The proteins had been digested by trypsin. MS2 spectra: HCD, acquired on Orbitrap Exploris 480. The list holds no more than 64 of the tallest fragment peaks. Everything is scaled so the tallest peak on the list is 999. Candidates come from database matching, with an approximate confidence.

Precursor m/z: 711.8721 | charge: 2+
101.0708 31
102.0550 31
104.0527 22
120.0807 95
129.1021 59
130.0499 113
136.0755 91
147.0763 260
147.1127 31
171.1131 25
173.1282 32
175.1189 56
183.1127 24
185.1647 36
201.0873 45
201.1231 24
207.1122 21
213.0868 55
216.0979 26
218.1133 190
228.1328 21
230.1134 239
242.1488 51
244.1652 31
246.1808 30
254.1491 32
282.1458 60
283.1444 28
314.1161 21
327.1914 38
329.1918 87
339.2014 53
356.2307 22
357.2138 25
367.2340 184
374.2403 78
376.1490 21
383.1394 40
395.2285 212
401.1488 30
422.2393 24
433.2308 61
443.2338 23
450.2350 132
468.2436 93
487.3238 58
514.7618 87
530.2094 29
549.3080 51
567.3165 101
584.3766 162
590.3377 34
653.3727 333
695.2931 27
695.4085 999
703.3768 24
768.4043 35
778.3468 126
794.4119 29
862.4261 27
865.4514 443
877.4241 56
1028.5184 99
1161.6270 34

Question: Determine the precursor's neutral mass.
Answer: 1421.730 Da [(m/z − 1.00728) × 2].

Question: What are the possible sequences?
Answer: [Gln->pyro-Glu]-QAVIYPDPLNPGR
How sure: near certain, 99%

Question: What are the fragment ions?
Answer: 101.07 -> immonium Q, 136.08 -> immonium Y, 175.12 -> y1+, 254.15 -> a3+, 282.15 -> b3+, 327.19 -> y6++, 329.19 -> y3+, 367.23 -> a4+, 376.15 -> internal YPD, 395.23 -> b4+, 422.24 -> internal PLNP, 433.23 -> y8++, 443.23 -> y4+, 514.76 -> y9++, 653.37 -> y6+, 768.40 -> y7+, 865.45 -> y8+, 1028.52 -> y9+

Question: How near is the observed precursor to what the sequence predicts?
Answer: Calculated m/z: 711.8724; error: -0.5 ppm.

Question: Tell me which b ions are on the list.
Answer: b3 and b4.

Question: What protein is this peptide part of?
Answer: ATPase family protein (HMPREF2531_01789, A0A139LJX7, Bacteroides intestinalis), residues 384 to 396; number of other genes with the same peptide: 7.